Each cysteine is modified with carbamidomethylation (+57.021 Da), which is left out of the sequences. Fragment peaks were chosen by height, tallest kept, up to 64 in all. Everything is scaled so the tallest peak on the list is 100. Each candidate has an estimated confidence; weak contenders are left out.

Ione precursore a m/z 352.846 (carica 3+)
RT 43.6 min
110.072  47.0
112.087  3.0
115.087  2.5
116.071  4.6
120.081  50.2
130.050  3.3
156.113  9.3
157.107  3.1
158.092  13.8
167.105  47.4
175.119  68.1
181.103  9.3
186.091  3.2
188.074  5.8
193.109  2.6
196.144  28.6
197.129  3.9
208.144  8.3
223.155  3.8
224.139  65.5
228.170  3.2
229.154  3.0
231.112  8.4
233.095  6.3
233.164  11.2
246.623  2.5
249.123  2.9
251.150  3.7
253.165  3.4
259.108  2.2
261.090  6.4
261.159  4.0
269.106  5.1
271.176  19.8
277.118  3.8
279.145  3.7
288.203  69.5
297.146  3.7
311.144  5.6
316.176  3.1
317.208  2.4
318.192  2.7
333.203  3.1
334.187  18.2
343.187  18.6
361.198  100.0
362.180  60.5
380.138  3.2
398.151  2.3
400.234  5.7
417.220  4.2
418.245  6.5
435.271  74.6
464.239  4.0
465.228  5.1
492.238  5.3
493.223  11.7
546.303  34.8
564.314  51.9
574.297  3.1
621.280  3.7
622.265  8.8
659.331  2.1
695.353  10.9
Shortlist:
* (pyro)-QLHMEFLR - confident, 98%
Mods: cyclisation to pyroglutamate on the N-terminus; Molecular formula: C48H73N13O12S; Cleavages seen: 5 of 7; From protein: S-methylmethionine--homocysteine S-methyltransferase BHMT2 (BHMT2, Q9H2M3); Location: 58-65; Residues the ladder does not order: Q1-H3
Peak annotations: y3 = 435.271; y2 = 288.203; y1 = 175.119; b3 = 362.180; y4 = 564.314; Imm-F = 120.081; Imm-H = 110.072; y4-18 = 546.303; y2-17 = 271.176; a3 = 334.187; y1-17 = 158.092; b4 = 493.223; int FL-28 = 233.164; y5 = 695.353; b5 = 622.265; y3-17 = 418.245; int ME = 261.090; int ME-28 = 233.095; int HM = 269.106; a4 = 465.228; int FL = 261.159; a2 = 197.129; int LH-28 = 223.155; int EF = 277.118; int LH = 251.150; int HME-18 = 380.138; y1-18 = 157.107; Imm-R-17 = 112.087; int EF-28 = 249.123; int HME = 398.151; int EF-18 = 259.108

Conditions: Origin (species): Homo sapiens. Protease used: trypsin. Fragmentation was done with HCD.